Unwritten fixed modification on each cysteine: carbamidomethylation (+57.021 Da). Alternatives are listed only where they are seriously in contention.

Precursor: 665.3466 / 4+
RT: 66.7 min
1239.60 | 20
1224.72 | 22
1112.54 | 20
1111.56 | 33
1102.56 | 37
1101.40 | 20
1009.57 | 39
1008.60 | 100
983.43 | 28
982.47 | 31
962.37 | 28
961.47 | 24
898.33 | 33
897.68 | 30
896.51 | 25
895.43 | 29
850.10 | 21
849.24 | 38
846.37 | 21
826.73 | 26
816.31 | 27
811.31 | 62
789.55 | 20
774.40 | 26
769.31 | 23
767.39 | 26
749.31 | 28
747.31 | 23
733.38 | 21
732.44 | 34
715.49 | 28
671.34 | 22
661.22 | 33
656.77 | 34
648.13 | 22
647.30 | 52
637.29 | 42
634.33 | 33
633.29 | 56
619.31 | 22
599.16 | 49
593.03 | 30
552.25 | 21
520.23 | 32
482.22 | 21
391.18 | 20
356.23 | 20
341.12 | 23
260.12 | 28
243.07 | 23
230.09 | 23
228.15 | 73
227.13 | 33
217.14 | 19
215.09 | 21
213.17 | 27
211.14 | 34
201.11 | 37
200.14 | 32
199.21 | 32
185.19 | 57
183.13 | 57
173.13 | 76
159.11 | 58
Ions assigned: 260.12 -> y2, 391.18 -> y3, 520.23 -> y4, 633.29 -> y5, 732.44 -> y6, 982.47 -> y8, 1111.56 -> y9, 1224.72 -> y10, 769.31 -> y14++, 1008.60 -> y18++, 749.31 -> y20+++, 811.31 -> y21+++, 849.24 -> y22+++, 228.15 -> b2, 774.40 -> b14++, 243.07 -> y2-NH3, 200.14 -> a2, 715.49 -> y6-NH3 or y19+++, 895.43 -> y7 or y16++, 661.22 -> p-H2O++++, 159.11 -> imm. W, 733.38 -> y6 isotope, 1112.54 -> y9 isotope
Proposed sequence: LNWTKPEHDGGAKIESYVIEMLK - 99%
Elemental formula: C120H188N30O36S
Calculated monoisotopic mass: 2657.3523 Da
Backbone bonds with an ion: 13 of 22
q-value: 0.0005
Protein: Titin (TTN, Q8WZ42)
Residues: 14929-14951
Measured neutral mass: 2657.357 Da

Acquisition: Organism(s): Homo sapiens. Label-free proteomic profiling of healthy human skeletal muscle biopsies from two groups, to describe molecular differences in muscle under physiological conditions. The proteomes of the two groups were compared as part of a combined morphological, transcriptomic and proteomic study. The peptides result from digestion with trypsin. Data were collected with HCD fragmentation on Orbitrap Fusion Lumos. Fragment m/z values are accurate only to about 0.5.